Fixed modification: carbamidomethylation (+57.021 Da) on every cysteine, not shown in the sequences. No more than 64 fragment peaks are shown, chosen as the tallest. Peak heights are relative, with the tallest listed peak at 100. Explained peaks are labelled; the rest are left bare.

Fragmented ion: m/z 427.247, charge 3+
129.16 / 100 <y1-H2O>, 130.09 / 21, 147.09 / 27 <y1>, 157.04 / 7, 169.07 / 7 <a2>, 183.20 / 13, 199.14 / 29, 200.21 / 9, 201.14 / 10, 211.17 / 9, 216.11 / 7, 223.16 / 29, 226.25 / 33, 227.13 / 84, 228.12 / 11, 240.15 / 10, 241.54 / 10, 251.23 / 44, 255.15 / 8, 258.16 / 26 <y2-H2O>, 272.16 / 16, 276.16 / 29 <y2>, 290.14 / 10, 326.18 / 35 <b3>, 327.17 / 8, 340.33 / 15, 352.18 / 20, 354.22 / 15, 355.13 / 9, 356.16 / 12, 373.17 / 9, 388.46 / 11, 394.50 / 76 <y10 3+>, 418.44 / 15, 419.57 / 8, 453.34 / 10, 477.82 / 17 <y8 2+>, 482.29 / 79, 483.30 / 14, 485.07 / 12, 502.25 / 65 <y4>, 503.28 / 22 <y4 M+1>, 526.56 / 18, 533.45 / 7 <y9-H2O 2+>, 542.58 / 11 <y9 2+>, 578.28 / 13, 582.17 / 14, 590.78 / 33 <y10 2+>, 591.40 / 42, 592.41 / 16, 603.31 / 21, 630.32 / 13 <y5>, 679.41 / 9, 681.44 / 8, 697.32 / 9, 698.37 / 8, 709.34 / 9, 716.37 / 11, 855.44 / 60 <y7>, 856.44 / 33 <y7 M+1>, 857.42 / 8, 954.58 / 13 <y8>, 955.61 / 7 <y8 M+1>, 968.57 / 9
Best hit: VPEVPKKPEEK (99%)
Formula: C58H98N14O18 | Calculated mass: 1278.7184 Da | Explained intensity: 42% | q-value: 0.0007 | Protein's organism: Homo sapiens | Precursor neutral mass: 1278.719 Da | Stretches of unproven order: P5-K6, P8-E9

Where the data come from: This one is from Homo sapiens. Digestion was done with trypsin. The instrument was Orbitrap Fusion Lumos, and the fragmentation method was HCD. Fragment masses are of low resolution, good to about 0.5 m/z.